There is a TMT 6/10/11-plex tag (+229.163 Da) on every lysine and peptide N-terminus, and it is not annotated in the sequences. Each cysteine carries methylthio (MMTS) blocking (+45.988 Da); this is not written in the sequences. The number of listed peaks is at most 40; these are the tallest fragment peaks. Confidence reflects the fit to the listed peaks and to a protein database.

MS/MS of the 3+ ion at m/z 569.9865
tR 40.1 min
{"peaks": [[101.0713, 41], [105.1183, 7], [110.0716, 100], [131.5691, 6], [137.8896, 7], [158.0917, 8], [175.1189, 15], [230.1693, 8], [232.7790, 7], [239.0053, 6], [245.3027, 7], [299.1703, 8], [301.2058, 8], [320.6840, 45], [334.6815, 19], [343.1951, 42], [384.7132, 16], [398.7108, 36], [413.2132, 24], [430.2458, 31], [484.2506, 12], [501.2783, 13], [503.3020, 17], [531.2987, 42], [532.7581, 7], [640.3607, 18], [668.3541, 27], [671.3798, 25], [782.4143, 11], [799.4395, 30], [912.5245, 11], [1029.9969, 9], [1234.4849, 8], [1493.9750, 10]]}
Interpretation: AETHQLQGLAPGTR - 99%
Molecular formula: C70[13C]4H123N22[15N]O23
Calculated mass: 1706.9267 Da
Mass error: +6.4 ppm
Intensity explained: 74%
Cleavages seen: 9 of 13
Taxon: Oryctolagus cuniculus
Precursor neutral mass: 1706.938 Da
Peak annotations: {"imm. Q": 101.07, "imm. H": 110.07, "y1-NH3": 158.09, "y1": 175.12, "tag ion": 230.17, "y6-NH3++": 299.17, "b1": 301.21, "b4++": 334.68, "b5++": 398.71, "y4-NH3": 413.21, "b2": 430.25, "y5-NH3": 484.25, "y5": 501.28, "a3": 503.30, "b3": 531.30, "a4": 640.36, "b4": 668.35, "y7": 671.38, "y8-NH3": 782.41, "y8": 799.44, "y9": 912.52}

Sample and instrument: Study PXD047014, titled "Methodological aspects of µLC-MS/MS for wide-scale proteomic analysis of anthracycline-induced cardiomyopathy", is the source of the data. The sample was sourced from Oryctolagus cuniculus. The sample: strain: New Zealand White; material: left ventricular myocardium; tmt channels: daunorubicin-treated and saline control, 3 animals each. Protein cleavage by trypsin. Mass spectrometer Q Exactive, fragmentation HCD.